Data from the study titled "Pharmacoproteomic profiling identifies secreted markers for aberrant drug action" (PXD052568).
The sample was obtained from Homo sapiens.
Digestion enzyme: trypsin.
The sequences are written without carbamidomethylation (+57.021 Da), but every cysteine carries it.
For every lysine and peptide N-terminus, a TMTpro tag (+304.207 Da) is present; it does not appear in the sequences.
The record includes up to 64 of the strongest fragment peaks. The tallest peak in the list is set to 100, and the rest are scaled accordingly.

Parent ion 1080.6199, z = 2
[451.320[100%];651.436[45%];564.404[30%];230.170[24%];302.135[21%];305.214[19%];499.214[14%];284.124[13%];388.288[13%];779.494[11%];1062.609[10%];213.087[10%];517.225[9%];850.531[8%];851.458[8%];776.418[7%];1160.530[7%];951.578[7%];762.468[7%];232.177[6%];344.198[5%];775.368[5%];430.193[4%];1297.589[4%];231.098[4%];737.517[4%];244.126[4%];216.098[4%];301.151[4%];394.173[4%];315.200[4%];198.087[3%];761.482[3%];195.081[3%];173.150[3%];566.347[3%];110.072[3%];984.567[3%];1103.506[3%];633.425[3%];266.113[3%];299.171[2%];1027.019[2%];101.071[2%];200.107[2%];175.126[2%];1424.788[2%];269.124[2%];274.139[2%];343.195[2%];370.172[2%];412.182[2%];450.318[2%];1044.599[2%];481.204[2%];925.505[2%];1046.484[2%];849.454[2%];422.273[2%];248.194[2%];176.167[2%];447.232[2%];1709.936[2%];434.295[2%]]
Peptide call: KVEDSEQAVDK, probability 90%
Modifications: only the fixed ones | Formula: C75[13C]21H161N17[15N]6O31 | Precursor mass error: -0.1 ppm | Matched intensity: 27% | Backbone bonds with an ion: 4 of 10 | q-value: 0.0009 | Protein: BRCA1-A complex subunit Abraxas 1 (ABRAXAS1, Q6UWZ7) | Location: 232-242 | Organism: Homo sapiens | Order not fixed by the main ion series: V2-Q7, A8-V9
What each peak is:
m/z 451.320: y(1)
m/z 305.214: cleaved tag
m/z 737.517: b(1)
m/z 566.347: y(2)
m/z 299.171: internal-QAV
m/z 101.071: immonium Q
m/z 1424.788: b(7)
m/z 434.295: y(1)-NH3